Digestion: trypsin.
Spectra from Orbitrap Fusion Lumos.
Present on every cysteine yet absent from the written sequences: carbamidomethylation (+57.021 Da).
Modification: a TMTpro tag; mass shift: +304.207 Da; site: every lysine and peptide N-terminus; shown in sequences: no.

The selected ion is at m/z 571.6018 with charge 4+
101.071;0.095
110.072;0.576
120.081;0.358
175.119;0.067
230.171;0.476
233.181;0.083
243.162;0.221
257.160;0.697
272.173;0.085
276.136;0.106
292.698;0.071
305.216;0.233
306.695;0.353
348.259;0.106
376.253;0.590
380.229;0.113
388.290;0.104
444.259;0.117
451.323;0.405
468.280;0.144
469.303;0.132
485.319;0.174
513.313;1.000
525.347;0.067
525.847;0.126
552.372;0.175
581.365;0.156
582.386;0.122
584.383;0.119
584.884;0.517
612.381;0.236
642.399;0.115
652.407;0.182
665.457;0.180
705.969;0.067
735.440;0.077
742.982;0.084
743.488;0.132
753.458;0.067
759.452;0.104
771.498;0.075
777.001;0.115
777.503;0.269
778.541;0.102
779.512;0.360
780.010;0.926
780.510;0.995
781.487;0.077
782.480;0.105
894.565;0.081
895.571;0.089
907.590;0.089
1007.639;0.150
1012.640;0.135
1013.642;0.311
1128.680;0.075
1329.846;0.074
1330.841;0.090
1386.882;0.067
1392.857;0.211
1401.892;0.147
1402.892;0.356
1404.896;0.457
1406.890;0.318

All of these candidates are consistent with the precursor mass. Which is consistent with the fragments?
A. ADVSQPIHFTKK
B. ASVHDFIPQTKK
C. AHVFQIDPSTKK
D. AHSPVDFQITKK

Best fit: C
Compare the matched b and y ions: 2 for A, 2 for B, 11 for C and 4 for D.

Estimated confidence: 98%
Interpreted peaks:
- 451.323: y1
- 584.884: y5++
- 642.399: y6++
- 376.253: b1
- 513.313: b2
- 257.160: b2++
- 612.381: b3
- 306.695: b3++
- 759.452: b4
- 380.229: b4++
- 444.259: b5++
- 348.259: a1
- 485.319: a2
- 584.383: a3
- 101.071: imm. Q
- 110.072: imm. H
- 120.081: imm. F
- 305.216: cleaved tag